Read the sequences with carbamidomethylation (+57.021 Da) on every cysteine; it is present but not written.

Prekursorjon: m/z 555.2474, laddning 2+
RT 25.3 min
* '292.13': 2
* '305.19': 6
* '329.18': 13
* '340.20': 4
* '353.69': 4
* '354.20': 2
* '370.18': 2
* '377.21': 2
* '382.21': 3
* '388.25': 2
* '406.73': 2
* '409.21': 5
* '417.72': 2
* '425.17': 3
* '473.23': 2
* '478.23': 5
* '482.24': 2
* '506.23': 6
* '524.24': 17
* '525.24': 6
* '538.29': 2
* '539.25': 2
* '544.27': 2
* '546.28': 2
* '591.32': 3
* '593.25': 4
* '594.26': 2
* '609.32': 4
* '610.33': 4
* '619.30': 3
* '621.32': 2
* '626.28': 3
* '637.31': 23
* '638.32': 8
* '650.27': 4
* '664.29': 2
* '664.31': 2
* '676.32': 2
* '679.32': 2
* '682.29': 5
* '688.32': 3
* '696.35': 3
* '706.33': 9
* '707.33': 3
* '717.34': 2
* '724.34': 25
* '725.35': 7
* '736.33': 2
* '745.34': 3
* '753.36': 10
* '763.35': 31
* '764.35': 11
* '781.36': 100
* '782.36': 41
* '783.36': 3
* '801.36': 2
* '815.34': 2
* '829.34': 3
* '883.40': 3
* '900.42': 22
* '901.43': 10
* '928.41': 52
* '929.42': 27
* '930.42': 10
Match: VHGDDLSGFY
Certainty: 0.99
PTMs: none; Chemical formula: C50H68N12O17; Backbone bonds with an ion: 6 of 9; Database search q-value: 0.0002; Protein match: Retinaldehyde-binding protein 1 (RLBP1, P12271); Position in protein: 268-277; Taxon: Homo sapiens
Labelled peaks:
* '292.13': 2 "n/a"
* '305.19': 6 "n/a"
* '329.18': 13 "y2"
* '340.20': 4 "n/a"
* '353.69': 4 "n/a"
* '354.20': 2 "n/a"
* '370.18': 2 "n/a"
* '377.21': 2 "n/a"
* '382.21': 3 "n/a"
* '388.25': 2 "n/a"
* '406.73': 2 "n/a"
* '409.21': 5 "b4"
* '417.72': 2 "n/a"
* '425.17': 3 "n/a"
* '473.23': 2 "y4"
* '478.23': 5 "n/a"
* '482.24': 2 "n/a"
* '506.23': 6 "b5-H2O"
* '524.24': 17 "b5"
* '525.24': 6 "b5 iso1"
* '538.29': 2 "n/a"
* '539.25': 2 "n/a"
* '544.27': 2 "n/a"
* '546.28': 2 "n/a"
* '591.32': 3 "n/a"
* '593.25': 4 "n/a"
* '594.26': 2 "n/a"
* '609.32': 4 "a6"
* '610.33': 4 "n/a"
* '619.30': 3 "b6-H2O"
* '621.32': 2 "n/a"
* '626.28': 3 "n/a"
* '637.31': 23 "b6"
* '638.32': 8 "b6 iso1"
* '650.27': 4 "n/a"
* '664.29': 2 "n/a"
* '664.31': 2 "n/a"
* '676.32': 2 "n/a"
* '679.32': 2 "n/a"
* '682.29': 5 "n/a"
* '688.32': 3 "n/a"
* '696.35': 3 "a7"
* '706.33': 9 "b7-H2O"
* '707.33': 3 "b7-H2O iso1"
* '717.34': 2 "n/a"
* '724.34': 25 "b7"
* '725.35': 7 "b7 iso1"
* '736.33': 2 "n/a"
* '745.34': 3 "n/a"
* '753.36': 10 "a8"
* '763.35': 31 "b8-H2O"
* '764.35': 11 "b8-H2O iso1"
* '781.36': 100 "b8"
* '782.36': 41 "b8 iso1"
* '783.36': 3 "n/a"
* '801.36': 2 "n/a"
* '815.34': 2 "n/a"
* '829.34': 3 "n/a"
* '883.40': 3 "n/a"
* '900.42': 22 "a9"
* '901.43': 10 "n/a"
* '928.41': 52 "b9"
* '929.42': 27 "b9 iso1"
* '930.42': 10 "n/a"

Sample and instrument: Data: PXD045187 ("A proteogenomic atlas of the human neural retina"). The material is from Homo sapiens. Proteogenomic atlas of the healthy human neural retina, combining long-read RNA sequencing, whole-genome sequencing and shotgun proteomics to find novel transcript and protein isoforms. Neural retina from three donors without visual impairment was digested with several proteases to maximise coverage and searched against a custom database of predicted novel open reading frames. Digest: chymotrypsin. Tandem mass spectra were obtained on timsTOF Pro 2. Fragment tolerance: 0.5 m/z.